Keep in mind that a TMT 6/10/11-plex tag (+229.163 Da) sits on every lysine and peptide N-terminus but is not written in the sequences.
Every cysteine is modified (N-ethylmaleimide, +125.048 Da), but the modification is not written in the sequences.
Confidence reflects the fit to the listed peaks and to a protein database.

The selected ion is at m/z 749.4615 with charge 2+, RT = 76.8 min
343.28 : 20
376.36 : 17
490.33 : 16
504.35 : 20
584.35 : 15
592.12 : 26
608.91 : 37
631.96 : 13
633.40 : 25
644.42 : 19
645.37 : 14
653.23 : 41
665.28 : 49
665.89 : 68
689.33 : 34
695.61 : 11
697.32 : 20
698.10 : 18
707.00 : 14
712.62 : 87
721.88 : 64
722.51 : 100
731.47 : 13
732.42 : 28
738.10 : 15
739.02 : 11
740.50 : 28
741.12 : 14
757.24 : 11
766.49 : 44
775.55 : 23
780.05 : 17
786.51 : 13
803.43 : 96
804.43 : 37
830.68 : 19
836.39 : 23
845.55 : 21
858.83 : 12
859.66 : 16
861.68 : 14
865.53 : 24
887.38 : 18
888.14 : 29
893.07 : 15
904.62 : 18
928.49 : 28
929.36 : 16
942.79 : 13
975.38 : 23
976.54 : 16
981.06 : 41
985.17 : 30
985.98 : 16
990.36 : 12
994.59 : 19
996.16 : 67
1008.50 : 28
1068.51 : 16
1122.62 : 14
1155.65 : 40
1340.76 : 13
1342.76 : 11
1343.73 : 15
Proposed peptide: IFYLVEQK
Match confidence: 0.99
Could also be: none in contention
Molecular formula: C67[13C]8H118N12[15N]2O17
Theoretical neutral mass: 1496.9008 Da
Precursor mass error: +5.1 ppm
Share of listed intensity explained: 23%
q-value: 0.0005
Protein: Histidine--tRNA ligase, mitochondrial (Hars2, Q99KK9)
Taxon: Mus musculus
Annotated peaks: 376.36 y1; 504.35 y2; 633.40 y3; 732.42 y4; 845.55 y5; 1008.50 y6; 1155.65 y7; 343.28 b1; 490.33 b2; 653.23 b3; 766.49 b4; 865.53 b5; 994.59 b6; 1122.62 b7; 740.50 precursor-H2O²⁺

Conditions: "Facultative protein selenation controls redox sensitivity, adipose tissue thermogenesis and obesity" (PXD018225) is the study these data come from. Sampled organism(s): Mus musculus. The peptides result from digestion with trypsin. The measurements used LTQ Orbitrap Velos as the mass spectrometer and CID for fragmentation. Low-resolution MS/MS; allow 0.5 m/z on fragment masses.